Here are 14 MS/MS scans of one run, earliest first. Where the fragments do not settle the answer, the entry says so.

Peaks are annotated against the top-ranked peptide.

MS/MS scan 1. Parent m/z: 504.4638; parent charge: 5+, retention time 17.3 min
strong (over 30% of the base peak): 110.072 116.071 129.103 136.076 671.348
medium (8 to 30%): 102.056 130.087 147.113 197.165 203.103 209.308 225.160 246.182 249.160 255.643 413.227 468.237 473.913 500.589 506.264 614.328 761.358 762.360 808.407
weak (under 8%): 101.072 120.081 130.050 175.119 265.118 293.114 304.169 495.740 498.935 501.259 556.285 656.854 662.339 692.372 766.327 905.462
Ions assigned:
116.071  y1
203.103  y2
614.328  y6
671.348  y7
808.407  y8
905.462  y9
692.372  y13++
662.339  y18+++
473.913  b11+++
506.264  b12+++
225.160  b2-NH3
495.740  b8-NH3++
265.118  internal-YE-CO
293.114  internal-YE
413.227  internal-QRQ
101.072  immonium Q
102.056  immonium E
110.072  immonium H
136.076  immonium Y
First choice: KIYETEKDQRQPPPHGPRTGSP
Confidence in the match: fairly confident
Could also be: none close
Precursor mass error: +4.0 ppm
Explained intensity: 54%
Bond coverage: 10 of 21
Neutral mass: 2517.283 Da
Order taken from the database: K1-E4, T5-Q9, R10-Q11, P17-G20

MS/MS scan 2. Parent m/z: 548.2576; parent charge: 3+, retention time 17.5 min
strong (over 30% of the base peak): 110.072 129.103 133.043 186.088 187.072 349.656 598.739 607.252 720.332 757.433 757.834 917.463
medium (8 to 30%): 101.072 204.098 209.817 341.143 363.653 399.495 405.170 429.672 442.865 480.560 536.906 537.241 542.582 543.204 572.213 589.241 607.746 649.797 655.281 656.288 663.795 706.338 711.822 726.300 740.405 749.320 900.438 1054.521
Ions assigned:
204.098  y2
757.433  y7
917.463  y8
1054.521  y9
757.834  y13++
589.241  b5
726.300  b6
363.653  b6++
607.252  b10++
663.795  b11++
720.332  b12++
186.088  y2-H2O
187.072  y2-NH3
740.405  y7-NH3
900.438  y8-NH3
749.320  y13-NH3++
572.213  b5-NH3
598.739  b10-NH3++
655.281  b11-NH3++
711.822  b12-NH3++
542.582  precursor-NH3+++
101.072  immonium Q
110.072  immonium H
133.043  immonium C(cam)
First choice: KGNEC(cam)HC(cam)GNRILQG
Confidence in the match: confident
Could also be: none close
Precursor mass error: +2.8 ppm
Explained intensity: 66%
Bond coverage: 7 of 13
Neutral mass: 1641.751 Da
Order taken from the database: G2-C5, G8-R10, Q13-G14

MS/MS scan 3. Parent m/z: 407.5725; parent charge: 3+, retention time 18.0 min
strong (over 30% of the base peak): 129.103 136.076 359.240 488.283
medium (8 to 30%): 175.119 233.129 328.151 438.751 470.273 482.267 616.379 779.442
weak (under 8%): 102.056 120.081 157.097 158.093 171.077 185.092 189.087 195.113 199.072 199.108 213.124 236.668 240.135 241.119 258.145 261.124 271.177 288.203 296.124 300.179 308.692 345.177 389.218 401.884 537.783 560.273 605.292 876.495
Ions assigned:
175.119  y1
288.203  y2
359.240  y3
488.283  y4
258.145  b3
158.093  y1-NH3
271.177  y2-NH3
470.273  y4-H2O
240.135  b3-H2O
102.056  immonium E
120.081  immonium F
First choice: SAVKIFSEAIR
Confidence in the match: fairly confident
Could also be: none close
Precursor mass error: +2.6 ppm
Explained intensity: 35%
Bond coverage: 5 of 10
Neutral mass: 1219.696 Da
Order taken from the database: S1-V3, K4-S7

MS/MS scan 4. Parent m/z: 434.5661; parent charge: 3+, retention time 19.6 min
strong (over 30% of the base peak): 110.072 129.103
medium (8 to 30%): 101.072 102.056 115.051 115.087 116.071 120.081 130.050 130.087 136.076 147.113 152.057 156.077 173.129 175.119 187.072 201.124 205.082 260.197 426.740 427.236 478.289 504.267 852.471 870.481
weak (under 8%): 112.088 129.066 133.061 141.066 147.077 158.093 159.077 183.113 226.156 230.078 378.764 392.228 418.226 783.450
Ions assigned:
205.082  y2
783.450  b7
392.228  b7++
870.481  b8
187.072  y2-H2O
852.471  b8-H2O
426.740  b8-H2O++
427.236  b8-NH3++
101.072  immonium Q
102.056  immonium E
112.088  immonium R-NH3
First choice: KLREGAQSIGGDA
Confidence in the match: fairly confident
Could also be: none close
Precursor mass error: +2.3 ppm
Explained intensity: 21%
Bond coverage: 3 of 12
Neutral mass: 1300.676 Da
Order taken from the database: K1-Q7, I9-G11, D12-A13

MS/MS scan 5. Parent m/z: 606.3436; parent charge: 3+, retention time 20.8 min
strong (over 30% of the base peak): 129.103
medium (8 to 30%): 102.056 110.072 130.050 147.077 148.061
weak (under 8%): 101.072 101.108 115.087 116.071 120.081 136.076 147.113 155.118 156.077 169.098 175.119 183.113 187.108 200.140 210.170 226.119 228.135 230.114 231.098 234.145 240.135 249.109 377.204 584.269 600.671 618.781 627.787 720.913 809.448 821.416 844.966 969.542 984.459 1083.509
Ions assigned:
148.061  y1
249.109  y2
377.204  y3
809.448  y15++
844.966  y16++
200.140  b2
720.913  b14++
130.050  y1-H2O
231.098  y2-H2O
183.113  b2-NH3
101.108  a1
600.671  precursor-NH3+++
102.056  immonium E
First choice: KADVISREGGKVTVKTE
Confidence in the match: fairly confident
Could also be: none close
Precursor mass error: +1.9 ppm
Explained intensity: 27%
Bond coverage: 5 of 16
Neutral mass: 1816.009 Da
Order taken from the database: D3-V14

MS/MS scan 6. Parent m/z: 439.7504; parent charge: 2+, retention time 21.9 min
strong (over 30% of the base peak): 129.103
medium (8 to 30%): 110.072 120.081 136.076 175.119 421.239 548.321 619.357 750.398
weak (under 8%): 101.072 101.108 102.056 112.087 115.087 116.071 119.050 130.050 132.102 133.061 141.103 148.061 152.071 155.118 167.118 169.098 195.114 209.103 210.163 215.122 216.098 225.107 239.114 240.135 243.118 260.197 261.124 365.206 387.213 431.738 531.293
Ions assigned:
175.119  y1
548.321  y4
619.357  y5
750.398  y6
531.293  y4-NH3
243.118  b2-NH3
101.108  a1
112.087  immonium R-NH3
136.076  immonium Y
First choice: KMAPYIR
Confidence in the match: confident
Could also be: none close
Precursor mass error: +2.1 ppm
Explained intensity: 33%
Bond coverage: 4 of 6
Neutral mass: 877.486 Da
Order taken from the database: P4-I6

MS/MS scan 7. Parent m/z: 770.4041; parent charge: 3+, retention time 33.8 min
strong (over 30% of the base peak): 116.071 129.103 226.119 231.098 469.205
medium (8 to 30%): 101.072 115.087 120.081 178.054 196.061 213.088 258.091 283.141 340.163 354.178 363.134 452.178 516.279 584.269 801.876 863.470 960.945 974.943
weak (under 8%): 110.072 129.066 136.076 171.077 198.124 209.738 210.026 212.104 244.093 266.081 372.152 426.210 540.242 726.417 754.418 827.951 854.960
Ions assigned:
116.071  y1
231.098  y2
584.269  y6
516.279  b6
726.417  b8
754.418  b15++
827.951  b16++
863.470  b17++
213.088  y2-H2O
469.205  y5-H2O
854.960  b17-NH3++
129.066  internal-AG
198.124  internal-PQ-CO
212.104  internal-NP
226.119  internal-PQ
244.093  internal-GAD
283.141  internal-PQG
340.163  internal-PNQ
354.178  internal-APQG
372.152  internal-QGAD
101.072  immonium Q
120.081  immonium F
First choice: KTAGGTPIKISNPNQFAPQGADP
Confidence in the match: fairly confident
Could also be: none close
Precursor mass error: +4.0 ppm
Explained intensity: 68%
Bond coverage: 7 of 22
Neutral mass: 2308.190 Da
Order taken from the database: K1-T6, P7-I8, K9-Q15, P18-A21

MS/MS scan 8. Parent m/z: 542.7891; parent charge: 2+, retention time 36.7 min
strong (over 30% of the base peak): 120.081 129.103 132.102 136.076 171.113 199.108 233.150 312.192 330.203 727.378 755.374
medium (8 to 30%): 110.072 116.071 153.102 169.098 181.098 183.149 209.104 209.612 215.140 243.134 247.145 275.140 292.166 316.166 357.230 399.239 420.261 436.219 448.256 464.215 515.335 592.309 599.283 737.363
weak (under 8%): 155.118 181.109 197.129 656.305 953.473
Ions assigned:
132.102  y1
233.150  y2
330.203  y3
292.166  b2
448.256  b4
592.309  b6
755.374  b7
953.473  b9
215.140  y2-H2O
312.192  y3-H2O
275.140  b2-NH3
737.363  b7-H2O
420.261  a4
727.378  a7
171.113  internal-PT-CO
181.098  internal-PT-H2O
199.108  internal-PT
136.076  immonium Y
First choice: KYGVSGYPTL
Confidence in the match: confident
Could also be: none close
Precursor mass error: +3.3 ppm
Explained intensity: 58%
Bond coverage: 6 of 9
Neutral mass: 1083.564 Da
Order taken from the database: K1-Y2, G3-V4, S5-G6

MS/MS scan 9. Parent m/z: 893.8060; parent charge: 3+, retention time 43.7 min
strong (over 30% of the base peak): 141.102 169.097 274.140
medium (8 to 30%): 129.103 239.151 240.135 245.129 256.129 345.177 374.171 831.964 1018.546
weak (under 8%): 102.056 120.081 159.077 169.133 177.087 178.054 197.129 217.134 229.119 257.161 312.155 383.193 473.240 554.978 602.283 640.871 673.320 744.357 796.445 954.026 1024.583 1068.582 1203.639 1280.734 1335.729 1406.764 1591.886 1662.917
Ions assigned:
177.087  y2
274.140  y3
345.177  y4
257.161  b2
1280.734  b12
640.871  b12++
1591.886  b15
796.445  b15++
1662.917  b16
831.964  b16++
954.026  b18++
1018.546  b19++
1203.639  b23++
159.077  y2-H2O
256.129  y3-H2O
239.151  b2-H2O
240.135  b2-NH3
169.097  b3-NH3++
169.133  internal-PV-CO
197.129  internal-PV
217.134  internal-PF-CO
229.119  internal-EV
245.129  internal-PF
312.155  internal-PVD
374.171  internal-PFE
383.193  internal-PVDA
473.240  internal-PFEV
602.283  internal-PFEVE
673.320  internal-PFEVEA
102.056  immonium E
120.081  immonium F
First choice: KQPVVIRDSGSLPVDAPFEVEAAPAS
Confidence in the match: fairly confident
Could also be: none close
Precursor mass error: +1.7 ppm
Explained intensity: 83%
Bond coverage: 9 of 25
Neutral mass: 2678.396 Da
Order taken from the database: K1-Q2, P3-L12, P13-D15, P17-F18, V20-A22, A25-S26

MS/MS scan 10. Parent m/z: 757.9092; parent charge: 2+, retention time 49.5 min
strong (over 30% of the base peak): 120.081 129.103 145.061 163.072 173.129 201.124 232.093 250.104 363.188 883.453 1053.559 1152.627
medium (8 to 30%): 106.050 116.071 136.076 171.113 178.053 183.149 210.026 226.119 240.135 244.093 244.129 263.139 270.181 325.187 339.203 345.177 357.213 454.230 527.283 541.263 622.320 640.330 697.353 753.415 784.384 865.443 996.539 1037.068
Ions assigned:
106.050  y1
163.072  y2
250.104  y3
363.188  y4
244.129  b2
697.353  b6
784.384  b7
883.453  b8
996.539  b9
1053.559  b10
527.283  b10++
1152.627  b11
145.061  y2-H2O
232.093  y3-H2O
345.177  y4-H2O
226.119  b2-H2O
865.443  b8-H2O
171.113  internal-IG
173.129  internal-LS-CO
201.124  internal-LS
244.093  internal-NE
270.181  internal-VIG
325.187  internal-PLN
357.213  internal-SVIG
454.230  internal-PLNE
541.263  internal-PLNES
640.330  internal-PLNESV
First choice: KDPLNESVIGVLSGS
Confidence in the match: confident
Could also be: none close
Precursor mass error: +3.3 ppm
Explained intensity: 77%
Bond coverage: 10 of 14
Neutral mass: 1513.804 Da
Order taken from the database: K1-D2, P3-E6

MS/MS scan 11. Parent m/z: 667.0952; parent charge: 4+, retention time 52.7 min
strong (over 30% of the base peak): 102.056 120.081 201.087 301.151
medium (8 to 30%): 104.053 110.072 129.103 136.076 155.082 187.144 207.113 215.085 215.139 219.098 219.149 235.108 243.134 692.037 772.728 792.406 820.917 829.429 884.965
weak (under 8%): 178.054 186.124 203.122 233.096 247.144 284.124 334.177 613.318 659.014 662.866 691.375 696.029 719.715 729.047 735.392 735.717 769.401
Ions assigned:
219.098  y2
186.124  b2
301.151  b3
662.866  b12++
691.375  b13++
792.406  b15++
820.917  b16++
884.965  b17++
201.087  y2-H2O
284.124  b3-NH3
187.144  internal-TI-CO
207.113  internal-SF-CO
215.085  internal-MT-H2O
215.139  internal-TI
219.149  internal-FV-CO
233.096  internal-MT
235.108  internal-SF
243.134  internal-EL
247.144  internal-FV
334.177  internal-SFV
102.056  immonium E
104.053  immonium M
120.081  immonium F
First choice: KGDPNSTIIRELGSDGKSFVMTLEA
Confidence in the match: fairly confident
Could also be: none close
Precursor mass error: +3.3 ppm
Explained intensity: 71%
Bond coverage: 8 of 24
Neutral mass: 2664.352 Da
Order taken from the database: K1-G2, P4-L12, S14-D15, S18-L23, E24-A25

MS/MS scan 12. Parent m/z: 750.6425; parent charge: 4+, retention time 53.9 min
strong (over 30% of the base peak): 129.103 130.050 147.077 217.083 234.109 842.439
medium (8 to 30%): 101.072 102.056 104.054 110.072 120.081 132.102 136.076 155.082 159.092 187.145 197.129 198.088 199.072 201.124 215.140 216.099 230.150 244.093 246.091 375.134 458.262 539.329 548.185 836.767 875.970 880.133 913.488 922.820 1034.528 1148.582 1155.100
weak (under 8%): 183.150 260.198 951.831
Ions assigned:
147.077  y1
234.109  y2
230.150  b2
458.262  b4
842.439  b23+++
880.133  b24+++
922.820  b25+++
951.831  b26+++
130.050  y1-NH3
216.099  y2-H2O
217.083  y2-NH3
187.145  internal-TL-CO
197.129  internal-TL-H2O
201.124  internal-LS
215.140  internal-TL
101.072  immonium Q
102.056  immonium E
First choice: KTLDGQLSDLQARLDEATRQIGDLQSQ
Confidence in the match: tentative
Could also be: none close
Neutral mass: 2998.541 Da

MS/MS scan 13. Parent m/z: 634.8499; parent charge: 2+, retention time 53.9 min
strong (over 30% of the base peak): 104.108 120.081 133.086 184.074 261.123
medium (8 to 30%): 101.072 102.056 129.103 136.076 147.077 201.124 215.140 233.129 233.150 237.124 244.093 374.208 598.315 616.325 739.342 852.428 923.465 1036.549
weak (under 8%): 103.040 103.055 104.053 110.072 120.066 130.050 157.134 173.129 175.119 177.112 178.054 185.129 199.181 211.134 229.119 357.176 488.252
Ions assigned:
120.066  y1
233.150  y2
739.342  b7
852.428  b8
923.465  b9
1036.549  b10
102.056  y1-H2O
215.140  y2-H2O
120.081  immonium F
136.076  immonium Y
First choice: KGGYFGELALLT
Confidence in the match: fairly confident
Could also be: none close
Precursor mass error: +3.2 ppm
Explained intensity: 36%
Bond coverage: 5 of 11
Neutral mass: 1267.685 Da
Order taken from the database: K1-E7

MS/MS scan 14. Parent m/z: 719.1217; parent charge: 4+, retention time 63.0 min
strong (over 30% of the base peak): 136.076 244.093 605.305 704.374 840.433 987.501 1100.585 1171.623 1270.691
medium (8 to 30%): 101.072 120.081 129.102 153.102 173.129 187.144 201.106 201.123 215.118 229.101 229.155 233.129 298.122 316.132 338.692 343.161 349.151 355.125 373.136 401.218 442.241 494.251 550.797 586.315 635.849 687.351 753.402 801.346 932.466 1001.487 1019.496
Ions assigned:
753.402  y7
840.433  y8
987.501  y9
494.251  y9++
1100.585  y10
550.797  y10++
1171.623  y11
586.315  y11++
1270.691  y12
635.849  y12++
442.241  b4
605.305  b5
704.374  b6
401.218  b7++
932.466  b8
1019.496  b9
120.081  b2-H2O++
687.351  b6-NH3
1001.487  b9-H2O
173.129  internal-SI-CO
201.106  internal-PM-CO
201.123  internal-SI
229.101  internal-PM
244.093  internal-DQ
298.122  internal-PMS-H2O
316.132  internal-PMS
343.161  internal-DQV
349.151  internal-GQY
355.125  internal-EDQ-H2O
373.136  internal-EDQ
101.072  immonium Q
136.076  immonium Y
First choice: KQGQYVPMSIEDQVVAIFSGVRGHLD
Confidence in the match: fairly confident
Could also be: none close
Precursor mass error: +1.2 ppm
Explained intensity: 87%
Bond coverage: 12 of 25
Neutral mass: 2872.458 Da
Order taken from the database: K1-Q4, I10-V14, G20-D26

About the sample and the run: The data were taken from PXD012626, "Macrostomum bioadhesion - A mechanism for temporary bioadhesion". This one is from Macrostomum lignano. The sample: strain: DV1; material: tail tissue; extract: deglycosylated. Digest: Lys-N. The fragmentation method was HCD, and the measurements were made on Q Exactive.